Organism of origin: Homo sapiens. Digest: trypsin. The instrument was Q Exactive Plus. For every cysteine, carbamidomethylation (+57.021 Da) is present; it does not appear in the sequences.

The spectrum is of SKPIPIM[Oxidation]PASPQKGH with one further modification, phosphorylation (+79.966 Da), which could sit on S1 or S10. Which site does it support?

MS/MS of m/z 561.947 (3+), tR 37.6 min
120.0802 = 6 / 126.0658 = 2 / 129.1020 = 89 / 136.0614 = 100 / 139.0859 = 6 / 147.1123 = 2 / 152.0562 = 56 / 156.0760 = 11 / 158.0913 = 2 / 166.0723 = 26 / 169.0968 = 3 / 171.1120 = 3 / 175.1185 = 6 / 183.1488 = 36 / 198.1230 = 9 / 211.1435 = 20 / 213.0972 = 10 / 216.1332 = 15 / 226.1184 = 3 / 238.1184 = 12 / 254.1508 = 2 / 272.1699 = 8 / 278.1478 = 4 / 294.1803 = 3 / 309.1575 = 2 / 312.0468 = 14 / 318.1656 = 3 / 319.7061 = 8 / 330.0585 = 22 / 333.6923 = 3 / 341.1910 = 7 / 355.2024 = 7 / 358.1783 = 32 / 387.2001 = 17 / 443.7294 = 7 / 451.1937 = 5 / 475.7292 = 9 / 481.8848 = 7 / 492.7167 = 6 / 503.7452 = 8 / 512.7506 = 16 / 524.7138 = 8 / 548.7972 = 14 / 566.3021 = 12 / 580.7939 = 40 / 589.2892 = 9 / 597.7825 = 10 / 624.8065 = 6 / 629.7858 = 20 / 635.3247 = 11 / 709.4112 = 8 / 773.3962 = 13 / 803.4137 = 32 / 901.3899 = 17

Agreement with b2 at 216.1332, y11^2 at 629.7858 and y8 at 901.3899 is found for S10 but not for S1. The site is S10, and the peptide is written SKPIPIM[Oxidation]PAS[Phospho]PQKGH.

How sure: 0.99
Explained peaks: 156.0760 [y1] | 213.0972 [y2] | 341.1910 [y3] | 566.3021 [y5] | 901.3899 [y8] | 451.1937 [y8^2] | 524.7138 [y9^2] | 629.7858 [y11^2] | 216.1332 [b2] | 635.3247 [y6-H3PO4] | 318.1656 [y6-H3PO4^2] | 803.4137 [y8-H3PO4] | 475.7292 [y9-H3PO4^2] | 492.7167 [y9-CH4SO^2] | 580.7939 [y11-H3PO4^2] | 597.7825 [y11-CH4SO^2] | 198.1230 [b2-H2O] | 358.1783 [PIM[Oxidation] internal]